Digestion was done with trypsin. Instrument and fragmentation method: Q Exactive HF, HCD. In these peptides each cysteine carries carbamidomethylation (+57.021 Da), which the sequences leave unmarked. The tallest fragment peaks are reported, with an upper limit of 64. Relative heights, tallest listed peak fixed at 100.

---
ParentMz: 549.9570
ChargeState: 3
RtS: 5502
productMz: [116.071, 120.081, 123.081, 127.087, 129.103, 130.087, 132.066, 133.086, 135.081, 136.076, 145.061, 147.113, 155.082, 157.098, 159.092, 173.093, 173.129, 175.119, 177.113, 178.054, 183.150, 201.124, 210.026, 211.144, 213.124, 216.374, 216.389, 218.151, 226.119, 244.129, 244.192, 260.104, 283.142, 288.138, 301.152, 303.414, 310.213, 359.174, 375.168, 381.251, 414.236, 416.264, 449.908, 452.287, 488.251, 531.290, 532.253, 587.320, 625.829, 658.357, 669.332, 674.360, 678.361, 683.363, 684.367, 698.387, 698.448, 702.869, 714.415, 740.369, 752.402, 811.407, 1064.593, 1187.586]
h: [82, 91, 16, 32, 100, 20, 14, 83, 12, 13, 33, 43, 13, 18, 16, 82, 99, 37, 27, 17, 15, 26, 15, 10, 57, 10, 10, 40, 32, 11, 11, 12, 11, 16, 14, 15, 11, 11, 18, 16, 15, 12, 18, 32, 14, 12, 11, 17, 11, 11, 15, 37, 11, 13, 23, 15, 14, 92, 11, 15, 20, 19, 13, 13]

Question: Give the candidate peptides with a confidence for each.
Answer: (+43.01)-TVGPGETHKFSFVAK
Match confidence: high
Other possibilities: none close

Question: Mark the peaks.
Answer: 147.113 = y1; 218.151 = y2; 698.387 = y6; 1064.593 = y9; 625.829 = y11²⁺; 674.360 = y12²⁺; 449.908 = y12³⁺; 702.869 = y13²⁺; 752.402 = y14²⁺; 145.061 = b1; 244.129 = b2; 301.152 = b3; 129.103 = y1-H2O; 130.087 = y1-NH3; 201.124 = y2-NH3; 226.119 = b2-H2O; 283.142 = b3-H2O; 120.081 = Imm-F